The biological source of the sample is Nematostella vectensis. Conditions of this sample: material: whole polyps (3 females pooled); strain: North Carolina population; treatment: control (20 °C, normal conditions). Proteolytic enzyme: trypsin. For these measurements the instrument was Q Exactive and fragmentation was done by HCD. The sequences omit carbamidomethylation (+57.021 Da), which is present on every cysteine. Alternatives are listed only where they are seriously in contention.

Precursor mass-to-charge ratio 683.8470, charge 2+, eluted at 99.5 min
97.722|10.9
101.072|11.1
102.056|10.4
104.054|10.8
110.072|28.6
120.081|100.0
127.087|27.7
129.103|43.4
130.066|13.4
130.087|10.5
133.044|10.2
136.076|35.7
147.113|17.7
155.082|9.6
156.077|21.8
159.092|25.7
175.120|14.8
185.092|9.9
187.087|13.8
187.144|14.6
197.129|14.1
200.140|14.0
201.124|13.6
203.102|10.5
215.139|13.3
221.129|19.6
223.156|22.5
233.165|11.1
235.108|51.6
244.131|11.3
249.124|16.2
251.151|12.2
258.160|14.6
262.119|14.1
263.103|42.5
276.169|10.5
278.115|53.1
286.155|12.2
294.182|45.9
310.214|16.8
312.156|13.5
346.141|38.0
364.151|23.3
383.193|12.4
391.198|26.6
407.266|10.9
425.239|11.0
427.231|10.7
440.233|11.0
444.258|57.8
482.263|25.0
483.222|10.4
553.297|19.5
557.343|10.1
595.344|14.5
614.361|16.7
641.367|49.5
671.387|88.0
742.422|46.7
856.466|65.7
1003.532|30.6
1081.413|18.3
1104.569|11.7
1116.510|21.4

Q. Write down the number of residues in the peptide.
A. Length: 13 residues.

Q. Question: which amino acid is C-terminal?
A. R, that is, arginine.

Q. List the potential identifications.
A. DFTFNAGGLPATR
Confidence: 0.99
Alternatives: none

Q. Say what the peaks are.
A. F immonium = 120.081; y1 = 175.120; internal-FT-CO = 221.129; a2 = 235.108; internal-FT = 249.124; y2-H2O = 258.160; internal-FN = 262.119; b2 = 263.103; y2 = 276.169; b3-H2O = 346.141; b3 = 364.151; y4-NH3 = 427.231; y4 = 444.258; y5 = 557.343; y6 = 614.361; y7 = 671.387; y8 = 742.422; y9 = 856.466; y10 = 1003.532; y11 = 1104.569

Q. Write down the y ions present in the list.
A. y1, y2, y4, y5, y6, y7, y8, y9, y10 and y11.

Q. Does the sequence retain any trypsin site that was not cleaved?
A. None were missed.

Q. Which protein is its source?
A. Menin (NEMVEDRAFT_v1g241841, A7RZU9), residues 77 to 89.

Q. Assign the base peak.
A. mz=120.081; ion=F immonium; description=the immonium ion of phenylalanine